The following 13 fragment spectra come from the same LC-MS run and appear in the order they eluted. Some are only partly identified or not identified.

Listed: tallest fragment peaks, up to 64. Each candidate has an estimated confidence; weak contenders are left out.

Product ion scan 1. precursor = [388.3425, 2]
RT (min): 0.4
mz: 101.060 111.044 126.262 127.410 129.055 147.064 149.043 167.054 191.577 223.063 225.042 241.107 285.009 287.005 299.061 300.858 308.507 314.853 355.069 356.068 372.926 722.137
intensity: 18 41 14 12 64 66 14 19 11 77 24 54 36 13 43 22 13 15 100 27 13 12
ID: not identified

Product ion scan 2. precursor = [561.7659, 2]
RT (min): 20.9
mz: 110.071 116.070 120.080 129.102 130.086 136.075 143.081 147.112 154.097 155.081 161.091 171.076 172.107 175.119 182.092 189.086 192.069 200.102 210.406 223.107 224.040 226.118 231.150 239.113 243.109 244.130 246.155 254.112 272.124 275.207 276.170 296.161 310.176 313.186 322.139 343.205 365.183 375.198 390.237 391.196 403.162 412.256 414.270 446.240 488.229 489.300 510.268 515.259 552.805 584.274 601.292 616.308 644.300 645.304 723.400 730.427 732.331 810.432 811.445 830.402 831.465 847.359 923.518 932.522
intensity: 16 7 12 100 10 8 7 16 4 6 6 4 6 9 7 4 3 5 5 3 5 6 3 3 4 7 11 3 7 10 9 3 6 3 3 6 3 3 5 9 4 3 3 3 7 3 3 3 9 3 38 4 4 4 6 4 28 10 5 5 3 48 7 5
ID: FKDMPEEAR (98%)
What each peak is:
mz,ion
120.080,imm. F
175.119,y1
246.155,y2
276.170,b2
375.198,y3
391.196,b3
488.229,y8++
601.292,y5
732.331,y6
847.359,y7

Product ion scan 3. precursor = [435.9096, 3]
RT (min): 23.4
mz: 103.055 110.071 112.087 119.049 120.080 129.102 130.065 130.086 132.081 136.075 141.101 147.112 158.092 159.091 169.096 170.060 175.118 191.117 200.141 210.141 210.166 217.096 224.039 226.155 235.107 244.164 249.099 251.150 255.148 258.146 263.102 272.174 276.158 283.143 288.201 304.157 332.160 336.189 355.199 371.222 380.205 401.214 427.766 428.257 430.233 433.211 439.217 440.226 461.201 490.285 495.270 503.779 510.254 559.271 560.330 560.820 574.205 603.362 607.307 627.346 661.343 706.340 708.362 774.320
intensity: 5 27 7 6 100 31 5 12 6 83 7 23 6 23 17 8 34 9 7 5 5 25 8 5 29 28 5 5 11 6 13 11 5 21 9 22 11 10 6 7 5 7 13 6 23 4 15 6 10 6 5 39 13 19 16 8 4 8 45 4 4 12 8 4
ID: WLHQLARPER (85%) / something else (15%)
What each peak is:
mz,ion
110.071,imm. H
112.087,imm. R-NH3
158.092,y1-NH3
159.091,imm. W
175.118,y1
272.174,a2
283.143,b4++
304.157,y2
336.189,y8+++
371.222,y6++
401.214,y3
430.233,p-NH3+++
495.270,y8-NH3++
503.779,y8++
560.330,y9++
661.343,b5-NH3

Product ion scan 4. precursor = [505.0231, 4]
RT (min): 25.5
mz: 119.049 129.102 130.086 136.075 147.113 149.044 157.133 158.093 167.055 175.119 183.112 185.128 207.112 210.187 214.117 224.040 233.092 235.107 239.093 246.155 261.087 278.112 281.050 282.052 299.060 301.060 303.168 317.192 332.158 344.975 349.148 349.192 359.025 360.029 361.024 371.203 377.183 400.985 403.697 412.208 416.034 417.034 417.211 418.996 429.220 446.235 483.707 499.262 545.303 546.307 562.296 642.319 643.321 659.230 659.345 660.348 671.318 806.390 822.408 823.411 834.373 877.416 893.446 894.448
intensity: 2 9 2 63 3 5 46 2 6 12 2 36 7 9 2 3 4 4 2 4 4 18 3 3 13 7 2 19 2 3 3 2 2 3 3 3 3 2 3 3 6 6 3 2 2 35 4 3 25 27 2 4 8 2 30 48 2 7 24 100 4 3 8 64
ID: none found
Part of the spectrum fits: IAYNVEAAR (2+), giving y1 175.119, b2 185.128, y2 246.155, y3 317.192, y4 446.235, y5 545.303, y6 659.345, y7 822.408, y8 893.446

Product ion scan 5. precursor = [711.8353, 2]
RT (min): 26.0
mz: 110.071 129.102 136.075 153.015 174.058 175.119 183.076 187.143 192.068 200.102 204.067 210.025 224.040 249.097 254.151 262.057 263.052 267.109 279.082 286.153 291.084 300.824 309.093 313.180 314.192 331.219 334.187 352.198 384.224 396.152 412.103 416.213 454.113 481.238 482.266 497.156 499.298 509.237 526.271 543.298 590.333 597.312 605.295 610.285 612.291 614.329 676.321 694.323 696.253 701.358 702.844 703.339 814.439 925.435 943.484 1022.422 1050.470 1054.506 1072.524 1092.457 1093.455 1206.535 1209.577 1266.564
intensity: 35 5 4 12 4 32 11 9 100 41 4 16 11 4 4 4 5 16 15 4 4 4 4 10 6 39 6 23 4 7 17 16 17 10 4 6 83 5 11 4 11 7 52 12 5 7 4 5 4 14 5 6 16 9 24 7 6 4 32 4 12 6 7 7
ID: no reliable match
Part of the spectrum fits: TLHEELSDPVQR (2+), giving y1 175.119, b3 352.198, b4 481.238, y4 499.298, b5 610.285, y5 614.329, y6 701.358, y7 814.439, y8 943.484, y9 1072.524

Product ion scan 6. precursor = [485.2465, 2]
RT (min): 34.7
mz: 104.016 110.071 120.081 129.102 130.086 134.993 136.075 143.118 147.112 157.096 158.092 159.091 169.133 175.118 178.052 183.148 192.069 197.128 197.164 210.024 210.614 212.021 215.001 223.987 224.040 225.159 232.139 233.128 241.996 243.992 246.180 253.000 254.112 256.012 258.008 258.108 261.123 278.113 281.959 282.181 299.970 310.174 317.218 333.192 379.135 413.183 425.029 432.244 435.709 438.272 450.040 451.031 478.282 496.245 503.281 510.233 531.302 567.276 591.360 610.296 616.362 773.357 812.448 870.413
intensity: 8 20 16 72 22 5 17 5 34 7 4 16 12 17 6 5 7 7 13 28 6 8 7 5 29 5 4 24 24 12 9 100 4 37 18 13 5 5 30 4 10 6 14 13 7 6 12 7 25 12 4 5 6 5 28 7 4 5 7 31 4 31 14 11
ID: VPYGGYWK (85%) / something else (15%)
What each peak is:
mz,ion
129.102,y1-H2O
130.086,y1-NH3
136.075,imm. Y
147.112,y1
159.091,imm. W
169.133,a2
197.128,b2
278.113,int. YGG
333.192,y2
435.709,y7++
610.296,y5
773.357,y6
870.413,y7

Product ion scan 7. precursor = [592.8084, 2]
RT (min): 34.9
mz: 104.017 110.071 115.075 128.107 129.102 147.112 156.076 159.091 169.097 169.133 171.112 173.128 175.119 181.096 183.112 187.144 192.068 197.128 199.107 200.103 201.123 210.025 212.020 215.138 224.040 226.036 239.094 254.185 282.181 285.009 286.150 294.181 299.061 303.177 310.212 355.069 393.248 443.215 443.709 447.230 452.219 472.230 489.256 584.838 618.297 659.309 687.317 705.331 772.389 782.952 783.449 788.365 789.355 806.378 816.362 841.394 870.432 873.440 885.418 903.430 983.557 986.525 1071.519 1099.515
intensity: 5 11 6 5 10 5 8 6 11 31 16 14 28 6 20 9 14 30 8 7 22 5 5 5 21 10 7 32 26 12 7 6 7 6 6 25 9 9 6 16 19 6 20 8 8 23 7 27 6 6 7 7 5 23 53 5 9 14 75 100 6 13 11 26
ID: unknown

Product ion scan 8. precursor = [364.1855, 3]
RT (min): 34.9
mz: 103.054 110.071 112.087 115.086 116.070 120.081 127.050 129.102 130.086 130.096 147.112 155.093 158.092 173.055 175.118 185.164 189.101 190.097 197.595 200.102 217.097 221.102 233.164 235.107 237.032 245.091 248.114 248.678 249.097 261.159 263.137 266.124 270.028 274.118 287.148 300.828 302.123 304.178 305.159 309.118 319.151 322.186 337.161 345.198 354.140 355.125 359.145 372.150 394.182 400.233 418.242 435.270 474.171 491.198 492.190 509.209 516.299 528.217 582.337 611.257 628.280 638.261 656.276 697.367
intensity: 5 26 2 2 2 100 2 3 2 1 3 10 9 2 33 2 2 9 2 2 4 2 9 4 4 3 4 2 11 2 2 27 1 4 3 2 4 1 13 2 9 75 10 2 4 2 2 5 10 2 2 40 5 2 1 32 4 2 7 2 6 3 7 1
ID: unknown

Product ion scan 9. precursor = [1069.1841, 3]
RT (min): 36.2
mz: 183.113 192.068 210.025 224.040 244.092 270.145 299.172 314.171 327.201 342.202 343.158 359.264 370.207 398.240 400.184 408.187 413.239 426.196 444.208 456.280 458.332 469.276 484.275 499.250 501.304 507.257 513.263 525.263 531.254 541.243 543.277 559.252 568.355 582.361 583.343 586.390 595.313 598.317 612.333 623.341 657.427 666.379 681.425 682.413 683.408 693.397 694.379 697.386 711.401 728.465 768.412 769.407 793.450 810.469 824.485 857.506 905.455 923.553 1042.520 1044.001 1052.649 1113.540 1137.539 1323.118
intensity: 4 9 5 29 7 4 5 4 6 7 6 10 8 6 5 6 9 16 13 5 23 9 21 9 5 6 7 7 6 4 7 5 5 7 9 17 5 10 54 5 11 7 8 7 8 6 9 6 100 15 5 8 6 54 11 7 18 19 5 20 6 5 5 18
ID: not identified

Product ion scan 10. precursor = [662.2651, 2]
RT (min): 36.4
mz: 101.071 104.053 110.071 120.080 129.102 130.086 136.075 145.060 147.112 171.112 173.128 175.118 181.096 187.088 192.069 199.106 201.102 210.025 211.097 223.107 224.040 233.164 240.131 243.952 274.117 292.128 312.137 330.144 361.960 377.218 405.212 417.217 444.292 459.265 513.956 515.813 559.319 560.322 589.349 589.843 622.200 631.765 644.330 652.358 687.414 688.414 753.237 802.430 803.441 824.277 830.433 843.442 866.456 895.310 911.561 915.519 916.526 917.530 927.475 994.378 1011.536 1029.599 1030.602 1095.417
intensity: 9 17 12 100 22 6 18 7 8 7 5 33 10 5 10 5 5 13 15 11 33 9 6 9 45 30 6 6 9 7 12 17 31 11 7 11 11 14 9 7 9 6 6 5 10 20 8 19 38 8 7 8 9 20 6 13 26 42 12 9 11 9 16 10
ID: unassigned

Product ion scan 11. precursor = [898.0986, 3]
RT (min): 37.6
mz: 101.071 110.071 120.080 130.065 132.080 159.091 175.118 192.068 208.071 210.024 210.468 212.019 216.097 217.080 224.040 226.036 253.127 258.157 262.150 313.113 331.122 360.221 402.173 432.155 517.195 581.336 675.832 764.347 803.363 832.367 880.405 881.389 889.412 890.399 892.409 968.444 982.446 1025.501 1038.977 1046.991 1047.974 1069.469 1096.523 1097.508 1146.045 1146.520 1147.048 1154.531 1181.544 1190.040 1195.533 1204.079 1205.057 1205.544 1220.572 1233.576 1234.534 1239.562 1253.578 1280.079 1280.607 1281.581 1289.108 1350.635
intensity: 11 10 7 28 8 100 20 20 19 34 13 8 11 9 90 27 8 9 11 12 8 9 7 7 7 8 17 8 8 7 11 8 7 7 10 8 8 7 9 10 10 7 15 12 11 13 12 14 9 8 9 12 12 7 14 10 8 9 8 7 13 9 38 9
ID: no confident match

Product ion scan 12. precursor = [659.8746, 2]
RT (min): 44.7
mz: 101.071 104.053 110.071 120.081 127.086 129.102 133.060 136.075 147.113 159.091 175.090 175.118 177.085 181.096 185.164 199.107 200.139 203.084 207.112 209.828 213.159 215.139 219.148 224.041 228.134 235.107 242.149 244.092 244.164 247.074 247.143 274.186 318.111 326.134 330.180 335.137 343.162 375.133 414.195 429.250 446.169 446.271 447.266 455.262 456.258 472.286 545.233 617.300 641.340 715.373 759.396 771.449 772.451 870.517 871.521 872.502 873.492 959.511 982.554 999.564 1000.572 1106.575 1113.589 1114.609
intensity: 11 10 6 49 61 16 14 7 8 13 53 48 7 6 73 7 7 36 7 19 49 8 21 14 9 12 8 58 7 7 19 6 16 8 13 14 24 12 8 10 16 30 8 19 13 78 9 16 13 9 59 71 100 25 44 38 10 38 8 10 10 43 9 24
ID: LVFSITPDATVR (90%)
What each peak is:
mz,ion
120.081,imm. F
175.118,y1
185.164,a2
213.159,b2
274.186,y2
429.250,b4-H2O
446.271,y4
759.396,y7
959.511,y9
1106.575,y10
Probably co-isolated: AMDQVIWPTVR (2+), giving b2 203.084, b3 318.111, b4 446.169, y4 472.286, b5 545.233, y6 771.449, y7 870.517

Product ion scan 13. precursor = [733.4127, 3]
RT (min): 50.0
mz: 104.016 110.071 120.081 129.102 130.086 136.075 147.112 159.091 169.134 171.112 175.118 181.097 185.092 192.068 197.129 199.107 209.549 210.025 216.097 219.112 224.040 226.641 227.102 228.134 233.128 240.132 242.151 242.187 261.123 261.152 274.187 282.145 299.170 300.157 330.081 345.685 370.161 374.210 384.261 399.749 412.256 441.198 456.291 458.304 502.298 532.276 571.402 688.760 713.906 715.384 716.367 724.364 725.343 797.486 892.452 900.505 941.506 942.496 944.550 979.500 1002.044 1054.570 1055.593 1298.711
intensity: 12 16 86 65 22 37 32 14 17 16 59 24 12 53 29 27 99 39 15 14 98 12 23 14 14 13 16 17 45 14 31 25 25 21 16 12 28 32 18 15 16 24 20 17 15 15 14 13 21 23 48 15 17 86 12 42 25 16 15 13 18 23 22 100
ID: VPTTPYLKPEQFPELAVLR (90%)
What each peak is:
mz,ion
120.081,imm. F
136.075,imm. Y
169.134,a2
175.118,y1
197.129,b2
282.145,int. PTT-H2O
300.157,int. PTT
374.210,int. PYL
458.304,y4
502.298,int. PYLK
571.402,y5
713.906,y12++
797.486,y7
900.505,b8
944.550,y8
1055.593,y9-NH3
1298.711,y11

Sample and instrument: The digestion used trypsin. Instrument: Q Exactive HF.